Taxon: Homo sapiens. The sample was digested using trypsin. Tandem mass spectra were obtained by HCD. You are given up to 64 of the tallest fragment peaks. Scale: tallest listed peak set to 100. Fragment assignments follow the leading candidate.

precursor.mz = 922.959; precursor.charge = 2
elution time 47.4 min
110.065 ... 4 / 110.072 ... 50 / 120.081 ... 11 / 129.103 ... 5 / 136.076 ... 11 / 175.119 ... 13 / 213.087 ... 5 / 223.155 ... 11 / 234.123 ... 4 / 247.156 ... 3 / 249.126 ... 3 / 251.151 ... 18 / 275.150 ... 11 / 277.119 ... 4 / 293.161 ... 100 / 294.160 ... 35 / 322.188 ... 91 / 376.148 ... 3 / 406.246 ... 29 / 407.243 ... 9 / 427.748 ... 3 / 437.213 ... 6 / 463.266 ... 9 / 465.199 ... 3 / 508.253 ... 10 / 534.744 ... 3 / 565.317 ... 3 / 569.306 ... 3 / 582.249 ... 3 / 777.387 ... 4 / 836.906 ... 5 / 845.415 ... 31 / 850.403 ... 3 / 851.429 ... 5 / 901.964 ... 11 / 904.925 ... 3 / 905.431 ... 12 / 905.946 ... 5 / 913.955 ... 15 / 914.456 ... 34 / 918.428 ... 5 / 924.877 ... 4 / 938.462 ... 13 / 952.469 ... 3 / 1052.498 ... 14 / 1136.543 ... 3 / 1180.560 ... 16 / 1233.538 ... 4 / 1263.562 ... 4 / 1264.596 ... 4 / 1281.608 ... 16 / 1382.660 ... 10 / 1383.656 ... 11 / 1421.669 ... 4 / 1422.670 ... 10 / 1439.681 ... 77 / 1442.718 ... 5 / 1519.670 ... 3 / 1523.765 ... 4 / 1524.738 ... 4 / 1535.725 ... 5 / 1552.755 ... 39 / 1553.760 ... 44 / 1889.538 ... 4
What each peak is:
175.119	y(1) +R
322.188	y(2) +F
437.213	y(3) +D
508.253	y(4) +A
851.429	y(7) +LTE
938.462	y(8) +S
1052.498	y(9) +N
1180.560	y(10) +Q
1281.608	y(11) +T
1382.660	y(12) +T
1439.681	y(13) +G
1552.755	y(14) +L
845.415	y(15)^2 +H
293.161	b(2) +(ac)-LH
406.246	b(3) +L
463.266	b(4) +G
1264.596	y(11)-NH3
1421.669	y(13)-H2O
1422.670	y(13)-NH3
1535.725	y(14)-NH3
836.906	y(15)-NH3^2
275.150	b(2)-H2O
913.955	parent-H2O^2
914.456	parent-NH3^2
223.155	int(HL-CO)
251.151	int(HL)
110.072	immonium H
120.081	immonium F
1383.656	y(12) 13C
1553.760	y(14) 13C
First choice: (ac)-LHLGTTQNSLTEADFR (prob. 99%)
PTMs: acetylation on the N-terminus
Formula: C79H125N23O28
Calculated mass: 1843.9064 Da
Bond coverage: 13 of 15
Protein's organism: Homo sapiens
Measured neutral mass: 1843.903 Da